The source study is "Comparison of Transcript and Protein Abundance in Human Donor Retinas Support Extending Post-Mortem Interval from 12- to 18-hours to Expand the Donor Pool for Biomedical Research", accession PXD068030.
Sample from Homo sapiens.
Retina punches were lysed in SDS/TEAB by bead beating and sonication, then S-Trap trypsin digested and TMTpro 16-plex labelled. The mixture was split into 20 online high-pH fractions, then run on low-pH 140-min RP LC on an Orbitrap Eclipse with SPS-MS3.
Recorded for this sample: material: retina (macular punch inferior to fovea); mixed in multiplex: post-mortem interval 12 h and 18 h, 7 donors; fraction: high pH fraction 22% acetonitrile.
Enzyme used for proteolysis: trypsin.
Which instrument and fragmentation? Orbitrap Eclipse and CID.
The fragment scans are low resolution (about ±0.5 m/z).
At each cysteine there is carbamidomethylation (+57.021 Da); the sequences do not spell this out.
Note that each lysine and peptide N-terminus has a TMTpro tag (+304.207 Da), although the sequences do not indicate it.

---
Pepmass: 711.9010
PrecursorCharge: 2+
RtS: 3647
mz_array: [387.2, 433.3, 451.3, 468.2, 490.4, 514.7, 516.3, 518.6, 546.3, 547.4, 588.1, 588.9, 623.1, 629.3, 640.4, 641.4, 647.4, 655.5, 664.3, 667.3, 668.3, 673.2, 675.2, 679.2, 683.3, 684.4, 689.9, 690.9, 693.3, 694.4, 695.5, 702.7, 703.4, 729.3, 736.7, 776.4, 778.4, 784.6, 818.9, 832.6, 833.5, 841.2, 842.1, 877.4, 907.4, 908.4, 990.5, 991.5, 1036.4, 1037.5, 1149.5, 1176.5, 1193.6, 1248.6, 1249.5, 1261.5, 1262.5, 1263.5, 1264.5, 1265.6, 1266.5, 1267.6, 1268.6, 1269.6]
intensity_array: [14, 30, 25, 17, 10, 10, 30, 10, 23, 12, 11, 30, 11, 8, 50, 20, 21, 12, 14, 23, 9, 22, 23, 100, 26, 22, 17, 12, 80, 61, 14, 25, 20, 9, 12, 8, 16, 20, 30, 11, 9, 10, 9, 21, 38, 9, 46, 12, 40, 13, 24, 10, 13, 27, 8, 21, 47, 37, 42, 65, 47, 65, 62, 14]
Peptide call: QITMEELVR
Chance of being right: 0.99
Formula: C55[13C]7H108N14[15N]2O19S; Monoisotopic mass: 1421.7873 Da; Error: +0.1 ppm; Intensity explained: 26%; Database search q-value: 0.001; Source protein: Plectin (PLEC, Q15149); Residues: 4028-4036; Taxon: Homo sapiens; Measured neutral mass: 1421.787 Da; Order not shown by the fragments: none
Marked peaks: y3 at 387.2, b1 at 433.3, y4 at 516.3, b2 at 546.3, b3-H2O at 629.3, b3 at 647.4, p-H2O++ at 702.7, y6 at 776.4, b4 at 778.4, y7 at 877.4, b5 at 907.4, b5 isotope at 908.4, y8 at 990.5, y8 isotope at 991.5, b6 at 1036.4, b6 isotope at 1037.5, b7 at 1149.5, b8 at 1248.6, b8 isotope at 1249.5